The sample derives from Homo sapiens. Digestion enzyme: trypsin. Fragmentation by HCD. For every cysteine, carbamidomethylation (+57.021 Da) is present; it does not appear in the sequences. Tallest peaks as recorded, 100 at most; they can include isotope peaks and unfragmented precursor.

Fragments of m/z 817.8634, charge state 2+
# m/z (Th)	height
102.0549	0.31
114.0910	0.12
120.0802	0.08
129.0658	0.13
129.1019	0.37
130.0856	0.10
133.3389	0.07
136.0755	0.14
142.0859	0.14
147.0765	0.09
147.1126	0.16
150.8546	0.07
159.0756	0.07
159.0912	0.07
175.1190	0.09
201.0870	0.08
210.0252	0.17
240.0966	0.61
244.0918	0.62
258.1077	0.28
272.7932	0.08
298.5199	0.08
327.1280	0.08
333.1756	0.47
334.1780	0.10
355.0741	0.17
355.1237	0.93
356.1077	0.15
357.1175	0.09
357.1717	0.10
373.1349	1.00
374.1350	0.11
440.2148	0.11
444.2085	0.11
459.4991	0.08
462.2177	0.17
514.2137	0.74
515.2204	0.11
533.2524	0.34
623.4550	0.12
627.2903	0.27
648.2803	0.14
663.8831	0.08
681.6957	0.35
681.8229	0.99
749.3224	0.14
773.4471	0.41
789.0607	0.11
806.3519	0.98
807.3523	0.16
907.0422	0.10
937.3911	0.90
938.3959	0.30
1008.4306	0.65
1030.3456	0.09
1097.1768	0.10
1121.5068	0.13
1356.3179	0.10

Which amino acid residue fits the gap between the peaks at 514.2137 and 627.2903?
A difference of 113.0766 is observed; it matches leucine or isoleucine (L/I), residue mass 113.0841.

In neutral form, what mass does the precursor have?
Neutral mass: 1633.712 Da; formula: (m/z − 1.00728) × 2.

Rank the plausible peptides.
(+42.01)-VEQDLAMGTDAEGEK, high

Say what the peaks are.
m/z 102.0549: immonium E
m/z 114.0910: a1
m/z 129.1019: y1-H2O
m/z 130.0856: y1-NH3
m/z 142.0859: b1
m/z 147.1126: y1
m/z 240.0966: internal AEG-H2O
m/z 258.1077: internal AEG
m/z 333.1756: y3
m/z 334.1780: y3 isotope
m/z 355.1237: internal EQD-H2O
m/z 373.1349: internal EQD
m/z 374.1350: internal EQD isotope
m/z 444.2085: y4-H2O
m/z 462.2177: y4
m/z 514.2137: b4
m/z 515.2204: b4 isotope
m/z 533.2524: y5
m/z 627.2903: b5
m/z 648.2803: y6
m/z 749.3224: y7
m/z 806.3519: y8
m/z 807.3523: y8 isotope
m/z 937.3911: y9
m/z 938.3959: y9 isotope
m/z 1008.4306: y10
m/z 1121.5068: y11

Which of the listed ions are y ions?
y1, y3, y4, y5, y6, y7, y8, y9, y10 and y11.

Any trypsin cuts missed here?
No.